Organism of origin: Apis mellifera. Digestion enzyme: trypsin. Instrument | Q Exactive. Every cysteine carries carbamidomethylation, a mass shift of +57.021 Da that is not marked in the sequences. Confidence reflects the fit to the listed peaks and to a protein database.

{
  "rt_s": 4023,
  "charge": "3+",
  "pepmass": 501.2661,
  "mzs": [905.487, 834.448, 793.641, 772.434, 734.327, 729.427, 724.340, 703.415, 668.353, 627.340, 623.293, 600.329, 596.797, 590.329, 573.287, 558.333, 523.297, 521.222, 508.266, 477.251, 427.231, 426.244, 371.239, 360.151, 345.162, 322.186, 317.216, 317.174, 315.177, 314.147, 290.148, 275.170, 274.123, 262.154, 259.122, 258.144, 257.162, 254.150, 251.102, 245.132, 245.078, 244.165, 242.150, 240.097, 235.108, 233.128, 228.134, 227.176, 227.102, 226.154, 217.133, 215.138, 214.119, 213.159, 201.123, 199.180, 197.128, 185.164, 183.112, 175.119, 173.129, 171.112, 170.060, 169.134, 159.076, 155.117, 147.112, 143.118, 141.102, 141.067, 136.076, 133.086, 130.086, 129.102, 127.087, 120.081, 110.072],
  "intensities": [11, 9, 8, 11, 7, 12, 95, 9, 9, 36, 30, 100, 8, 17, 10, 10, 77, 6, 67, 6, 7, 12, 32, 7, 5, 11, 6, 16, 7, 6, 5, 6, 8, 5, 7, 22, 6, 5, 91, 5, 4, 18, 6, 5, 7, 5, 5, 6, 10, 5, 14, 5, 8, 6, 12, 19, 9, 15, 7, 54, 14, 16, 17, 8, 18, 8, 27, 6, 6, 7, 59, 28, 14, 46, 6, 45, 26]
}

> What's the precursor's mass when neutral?
1500.776 Da, the result of (m/z minus 1.00728) times 3.

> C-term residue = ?
Lysine, symbol K.

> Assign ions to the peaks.
147.11 y1+; 317.22 y3+; 477.25 y4+; 590.33 y5+; 703.42 y6+; 834.45 y7+; 905.49 y8+; 214.12 b2+; 129.10 y1-H2O+; 130.09 y1-NH3+; 257.16 a3+

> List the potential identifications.
1. NVANPTAMLLCAVK - 99%

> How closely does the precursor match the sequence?
The m/z should be 501.2670 in theory, so the error is -1.9 ppm.

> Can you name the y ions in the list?
y1, y3, y4, y5, y6, y7 and y8.

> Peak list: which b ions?
b2.

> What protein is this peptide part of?
Isocitrate dehydrogenase [NAD] subunit, mitochondrial (LOC552128, A0A7M7TFZ8), residues 311 to 324.